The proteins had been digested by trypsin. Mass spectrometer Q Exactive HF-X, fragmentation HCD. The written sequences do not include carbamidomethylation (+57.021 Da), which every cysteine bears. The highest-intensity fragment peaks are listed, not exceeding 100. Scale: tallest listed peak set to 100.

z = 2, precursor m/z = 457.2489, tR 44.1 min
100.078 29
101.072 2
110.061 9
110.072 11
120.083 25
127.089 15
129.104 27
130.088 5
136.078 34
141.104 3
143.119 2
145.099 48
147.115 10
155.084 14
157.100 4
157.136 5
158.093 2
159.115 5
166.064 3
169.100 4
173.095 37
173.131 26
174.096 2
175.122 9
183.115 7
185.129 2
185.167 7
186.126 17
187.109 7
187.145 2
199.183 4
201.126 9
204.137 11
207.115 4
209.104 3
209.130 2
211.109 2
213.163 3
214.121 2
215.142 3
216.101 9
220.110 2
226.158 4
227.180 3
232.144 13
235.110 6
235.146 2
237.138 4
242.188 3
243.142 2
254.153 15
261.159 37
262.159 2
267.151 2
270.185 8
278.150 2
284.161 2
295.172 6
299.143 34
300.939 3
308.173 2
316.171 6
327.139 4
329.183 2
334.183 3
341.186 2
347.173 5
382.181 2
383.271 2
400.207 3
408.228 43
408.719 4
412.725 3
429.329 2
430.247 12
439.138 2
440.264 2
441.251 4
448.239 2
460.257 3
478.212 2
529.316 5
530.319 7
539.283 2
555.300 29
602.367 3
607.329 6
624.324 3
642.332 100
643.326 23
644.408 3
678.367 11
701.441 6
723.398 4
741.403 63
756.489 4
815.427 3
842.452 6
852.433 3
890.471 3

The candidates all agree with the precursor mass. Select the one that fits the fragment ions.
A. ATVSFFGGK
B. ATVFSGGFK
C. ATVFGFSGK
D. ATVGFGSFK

Best fit: A
Count the b and y ions that match: 10 for A, 6 for B, 6 for C and 6 for D.

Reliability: confident, 99%
Fragment assignments:
* 120.083 = immonium F
* 129.104 = y1-H2O
* 130.088 = y1-NH3
* 145.099 = a2
* 147.115 = y1
* 155.084 = b2-H2O
* 173.095 = b2
* 173.131 = internal TV-CO
* 174.096 = b2 isotope
* 183.115 = internal TV-H2O
* 186.126 = y2-H2O
* 187.109 = y2-NH3
* 201.126 = internal TV
* 204.137 = y2
* 207.115 = internal SF-CO
* 235.110 = internal SF
* 254.153 = b3-H2O
* 261.159 = y3
* 278.150 = y5^2
* 316.171 = internal VSF-H2O
* 334.183 = internal VSF
* 341.186 = b4-H2O
* 382.181 = internal SFF
* 408.228 = y4
* 412.725 = y8-H2O^2
* 448.239 = precursor-H2O^2
* 555.300 = y5
* 624.324 = y6-H2O
* 642.332 = y6
* 723.398 = y7-H2O
* 741.403 = y7
* 842.452 = y8
Apparently also in the isolation window: GVLLVPGTR [z=2] - b2 157.100, y1 175.122, b3 270.185, b4 383.271, y4 430.247, y5 529.316